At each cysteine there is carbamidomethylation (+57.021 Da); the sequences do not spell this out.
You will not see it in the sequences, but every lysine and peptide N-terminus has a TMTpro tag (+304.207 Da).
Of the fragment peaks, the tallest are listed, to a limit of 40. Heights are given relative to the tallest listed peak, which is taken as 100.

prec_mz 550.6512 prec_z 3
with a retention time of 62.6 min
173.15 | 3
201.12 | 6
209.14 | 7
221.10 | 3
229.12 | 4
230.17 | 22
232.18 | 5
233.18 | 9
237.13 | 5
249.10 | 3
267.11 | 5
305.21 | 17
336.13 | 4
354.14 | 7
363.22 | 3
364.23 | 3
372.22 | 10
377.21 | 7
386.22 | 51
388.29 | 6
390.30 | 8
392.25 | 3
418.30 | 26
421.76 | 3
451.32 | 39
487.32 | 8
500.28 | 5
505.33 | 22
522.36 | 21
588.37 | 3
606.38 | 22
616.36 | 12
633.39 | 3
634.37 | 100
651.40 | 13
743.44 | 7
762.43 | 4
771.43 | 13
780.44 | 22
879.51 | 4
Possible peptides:
1. ISEHVEEAK (confidence 0.99)
Modifications: only the fixed ones | Formula: C60[13C]14H122N14[15N]4O23 | Stretches of unproven order: none
Fragment assignments:
173.15 | 3 (?)
201.12 | 6 (internal-VE-CO)
209.14 | 7 (internal-HV-CO)
221.10 | 3 (?)
229.12 | 4 (internal-VE)
230.17 | 22 (?)
232.18 | 5 (?)
233.18 | 9 (?)
237.13 | 5 (internal-HV)
249.10 | 3 (internal-EH-H2O)
267.11 | 5 (internal-EH)
305.21 | 17 (whole tag)
336.13 | 4 (internal-SEH-H2O)
354.14 | 7 (internal-SEH)
363.22 | 3 (?)
364.23 | 3 (?)
372.22 | 10 (?)
377.21 | 7 (b4-H2O++)
386.22 | 51 (b4++)
388.29 | 6 (?)
390.30 | 8 (a1)
392.25 | 3 (?)
418.30 | 26 (b1)
421.76 | 3 (?)
451.32 | 39 (y1)
487.32 | 8 (b2-H2O)
500.28 | 5 (b6++)
505.33 | 22 (b2)
522.36 | 21 (y2)
588.37 | 3 (?)
606.38 | 22 (a3)
616.36 | 12 (b3-H2O)
633.39 | 3 (y3-H2O)
634.37 | 100 (b3)
651.40 | 13 (y3)
743.44 | 7 (a4)
762.43 | 4 (y4-H2O)
771.43 | 13 (b4)
780.44 | 22 (y4)
879.51 | 4 (y5)

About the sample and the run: Species of origin: Rattus norvegicus. Sample details: material: whole brain. Digest: trypsin. MS instrument: Orbitrap Fusion | fragmentation: HCD.